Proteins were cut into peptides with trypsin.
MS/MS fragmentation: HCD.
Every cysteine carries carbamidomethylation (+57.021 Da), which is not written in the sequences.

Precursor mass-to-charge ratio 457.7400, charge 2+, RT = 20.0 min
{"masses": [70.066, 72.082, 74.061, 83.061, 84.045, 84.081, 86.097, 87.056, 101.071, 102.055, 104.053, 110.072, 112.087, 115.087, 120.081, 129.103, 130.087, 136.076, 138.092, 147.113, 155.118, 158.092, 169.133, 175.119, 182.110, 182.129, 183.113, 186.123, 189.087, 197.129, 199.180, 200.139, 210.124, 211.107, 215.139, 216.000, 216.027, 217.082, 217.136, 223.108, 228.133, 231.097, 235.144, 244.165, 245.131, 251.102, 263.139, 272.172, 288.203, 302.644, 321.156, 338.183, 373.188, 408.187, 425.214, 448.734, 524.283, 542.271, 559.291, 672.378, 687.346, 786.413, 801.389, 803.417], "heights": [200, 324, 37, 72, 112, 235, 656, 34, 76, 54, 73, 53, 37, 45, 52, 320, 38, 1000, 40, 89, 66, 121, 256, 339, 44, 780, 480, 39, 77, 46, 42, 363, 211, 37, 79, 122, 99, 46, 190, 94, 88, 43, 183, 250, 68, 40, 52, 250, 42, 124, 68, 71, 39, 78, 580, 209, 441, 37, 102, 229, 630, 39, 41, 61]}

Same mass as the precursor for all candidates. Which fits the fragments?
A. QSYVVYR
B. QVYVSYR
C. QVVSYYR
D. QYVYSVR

Option B. The counts of b and y ions that match are 3 for A, 7 for B, 5 for C and 3 for D.

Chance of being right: 99%
Peak identities:
  136.076 immonium Y
  687.346 y5+
  425.214 y3+
  524.283 y4+
  200.139 a2+
  175.119 y1+
  72.082 immonium V
  210.124 b2-H2O+
  448.734 precursor-H2O++
  235.144 int(VY-CO)
  158.092 y1-NH3+
  84.045 immonium Q-NH3
  559.291 b5-H2O+
  223.108 int(SY-CO)
  228.133 b2+
  408.187 y3-NH3+
  101.071 a1+
  338.183 y2+
  321.156 y2-NH3+
  263.139 int(VY)
  251.102 int(SY)
  373.188 b3-H2O+
  786.413 y6+
  211.107 b2-NH3+
  112.087 immonium R-NH3